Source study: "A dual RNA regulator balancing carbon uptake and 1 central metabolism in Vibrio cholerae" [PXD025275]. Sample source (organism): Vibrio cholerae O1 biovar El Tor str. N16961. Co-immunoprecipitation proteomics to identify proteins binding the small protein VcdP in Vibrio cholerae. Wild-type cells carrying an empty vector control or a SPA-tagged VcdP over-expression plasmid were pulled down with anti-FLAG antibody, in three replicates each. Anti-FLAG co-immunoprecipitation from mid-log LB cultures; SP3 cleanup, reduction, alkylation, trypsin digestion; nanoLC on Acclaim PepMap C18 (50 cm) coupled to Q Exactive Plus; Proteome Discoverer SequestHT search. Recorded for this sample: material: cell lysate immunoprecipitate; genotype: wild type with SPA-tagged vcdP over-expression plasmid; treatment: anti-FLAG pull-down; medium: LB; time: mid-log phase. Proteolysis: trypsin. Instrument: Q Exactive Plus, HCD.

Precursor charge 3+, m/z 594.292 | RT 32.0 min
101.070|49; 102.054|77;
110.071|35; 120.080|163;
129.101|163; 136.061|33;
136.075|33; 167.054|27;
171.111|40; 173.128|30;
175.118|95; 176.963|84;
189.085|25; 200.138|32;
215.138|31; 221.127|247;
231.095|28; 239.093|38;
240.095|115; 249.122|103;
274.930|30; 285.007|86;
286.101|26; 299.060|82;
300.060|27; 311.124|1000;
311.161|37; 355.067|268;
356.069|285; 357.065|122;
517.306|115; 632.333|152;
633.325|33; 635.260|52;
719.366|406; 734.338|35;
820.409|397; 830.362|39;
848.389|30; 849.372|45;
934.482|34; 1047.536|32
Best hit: TFEQEVNITSDQTIR
Certainty: 0.90
Modifications: none
Formula: C75H121N21O29
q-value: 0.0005
From protein: NirV (VC_A1077, Q9KKM6)
Location: 342-356
Measured neutral mass: 1779.854 Da
Matched peaks:
175.12 y1+
517.31 y4+
632.33 y5+
719.37 y6+
820.41 y7+
1047.54 y9+
249.12 b2+
635.26 b5+
734.34 b6+
830.36 b7-H2O+
221.13 a2+
101.07 imm. Q
102.05 imm. E
120.08 imm. F